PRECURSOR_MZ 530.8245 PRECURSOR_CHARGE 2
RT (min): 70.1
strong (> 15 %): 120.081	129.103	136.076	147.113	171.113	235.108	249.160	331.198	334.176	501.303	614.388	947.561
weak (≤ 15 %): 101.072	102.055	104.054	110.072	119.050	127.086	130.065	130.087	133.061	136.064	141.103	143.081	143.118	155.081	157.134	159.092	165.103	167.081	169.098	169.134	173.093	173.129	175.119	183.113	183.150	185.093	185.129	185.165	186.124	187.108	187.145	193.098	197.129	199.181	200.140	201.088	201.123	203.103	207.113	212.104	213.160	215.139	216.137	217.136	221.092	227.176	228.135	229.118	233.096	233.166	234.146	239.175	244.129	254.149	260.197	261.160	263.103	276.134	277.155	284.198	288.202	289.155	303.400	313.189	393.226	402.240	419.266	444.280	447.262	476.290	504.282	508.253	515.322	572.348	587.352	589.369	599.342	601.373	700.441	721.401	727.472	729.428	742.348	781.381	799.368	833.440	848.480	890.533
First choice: LGYGLLVTPK
Chance of being right: 80%
Not ruled out: LGYLGLVTPK - 20%
Two adjacent residues could be the other way round.
Peak identities (top candidate): 136.08 is imm(Y), 334.18 is b3, 947.56 is y9, 129.10 is y1-H2O, 147.11 is y1, 171.11 is b2, 727.47 is y7, 143.12 is a2, 130.09 is y1-NH3, 284.20 is int GLL, 447.26 is int YGLL, 890.53 is y8, 504.28 is b5, 444.28 is y4, 476.29 is a5

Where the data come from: Digestion enzyme: trypsin. How were the ions fragmented? By HCD.